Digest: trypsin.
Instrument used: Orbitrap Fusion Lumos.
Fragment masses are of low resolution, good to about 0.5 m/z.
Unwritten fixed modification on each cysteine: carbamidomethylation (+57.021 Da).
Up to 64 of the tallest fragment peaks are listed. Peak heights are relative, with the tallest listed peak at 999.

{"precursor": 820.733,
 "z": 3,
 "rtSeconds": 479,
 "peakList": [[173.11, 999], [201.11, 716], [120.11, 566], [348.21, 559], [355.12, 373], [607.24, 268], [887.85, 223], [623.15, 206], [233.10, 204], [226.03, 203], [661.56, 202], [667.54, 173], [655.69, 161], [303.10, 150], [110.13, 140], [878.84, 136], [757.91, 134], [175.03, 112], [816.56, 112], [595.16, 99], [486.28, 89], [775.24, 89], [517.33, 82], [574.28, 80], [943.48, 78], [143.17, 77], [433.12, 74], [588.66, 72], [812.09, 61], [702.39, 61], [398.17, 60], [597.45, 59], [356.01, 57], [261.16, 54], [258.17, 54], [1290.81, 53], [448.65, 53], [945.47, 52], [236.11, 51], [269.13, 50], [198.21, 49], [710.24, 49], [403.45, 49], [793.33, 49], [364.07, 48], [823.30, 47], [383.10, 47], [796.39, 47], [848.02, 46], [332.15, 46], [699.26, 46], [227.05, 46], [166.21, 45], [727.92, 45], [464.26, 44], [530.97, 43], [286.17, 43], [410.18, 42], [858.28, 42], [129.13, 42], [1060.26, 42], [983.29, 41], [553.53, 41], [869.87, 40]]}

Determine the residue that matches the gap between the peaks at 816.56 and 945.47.
The two peaks differ by 128.91; this matches glutamate (E), residue mass 129.04.

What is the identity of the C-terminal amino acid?
Arginine (R)

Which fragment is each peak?
175.03  y1 +R
303.10  y2 +K
517.33  y4 +TI
574.28  y5 +G
702.39  y6 +Q
816.56  y7 +N
945.47  y8 +E
530.97  y9^2 +D
595.16  y10^2 +E
757.91  y13^2 +HST
887.85  y15^2 +EM
667.54  y17^3 +PQ
201.11  b2 +SI
348.21  b3 +F
286.17  y2-NH3
398.17  y3-H2O
878.84  y15-H2O^2
661.56  y17-H2O^3
173.11  a2
110.13  H immonium
120.11  F immonium

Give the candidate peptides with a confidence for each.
{"SIFIPQEMHSTEDENQGTIKR": "secure"}

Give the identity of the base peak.
You are looking at a2 at m/z 173.11, which corresponds to the first 2 residues (SI), charge 1+, minus CO.